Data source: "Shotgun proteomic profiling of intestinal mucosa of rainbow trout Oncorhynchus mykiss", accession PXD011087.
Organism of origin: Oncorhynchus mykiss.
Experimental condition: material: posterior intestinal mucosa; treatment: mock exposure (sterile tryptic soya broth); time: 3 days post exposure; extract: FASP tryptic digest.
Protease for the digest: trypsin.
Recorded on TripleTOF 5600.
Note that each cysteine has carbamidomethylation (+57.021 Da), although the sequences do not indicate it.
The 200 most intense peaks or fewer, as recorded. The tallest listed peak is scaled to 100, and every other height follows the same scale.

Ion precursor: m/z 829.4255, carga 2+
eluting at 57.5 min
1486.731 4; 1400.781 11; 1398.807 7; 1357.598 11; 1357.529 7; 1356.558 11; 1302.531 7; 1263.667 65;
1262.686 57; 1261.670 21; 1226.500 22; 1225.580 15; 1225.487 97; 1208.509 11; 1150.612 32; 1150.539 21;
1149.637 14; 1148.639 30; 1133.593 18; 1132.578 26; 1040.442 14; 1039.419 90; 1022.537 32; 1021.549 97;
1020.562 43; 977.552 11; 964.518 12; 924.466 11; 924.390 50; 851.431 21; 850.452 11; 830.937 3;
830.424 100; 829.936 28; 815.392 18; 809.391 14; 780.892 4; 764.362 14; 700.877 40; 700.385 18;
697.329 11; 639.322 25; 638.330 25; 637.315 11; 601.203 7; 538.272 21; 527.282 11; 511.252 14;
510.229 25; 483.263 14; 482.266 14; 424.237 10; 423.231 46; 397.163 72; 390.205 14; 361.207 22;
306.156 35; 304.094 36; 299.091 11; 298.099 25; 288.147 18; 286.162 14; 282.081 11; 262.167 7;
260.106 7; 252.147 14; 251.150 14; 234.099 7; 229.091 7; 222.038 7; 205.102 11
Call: VCHLQGINVVDFTR
ID confidence: secure
Molecular formula: C72H116N22O21S; Monoisotopic mass: 1656.8406 Da; Precursor error: -2.5 ppm; Precursor neutral mass: 1656.836 Da
Ion assignments:
b2 260.106
b3 397.163
y3 423.231
y3 isotope 424.237
y8++ 482.266
y4 538.272
y7 850.452
y9 1020.562
y11 1261.670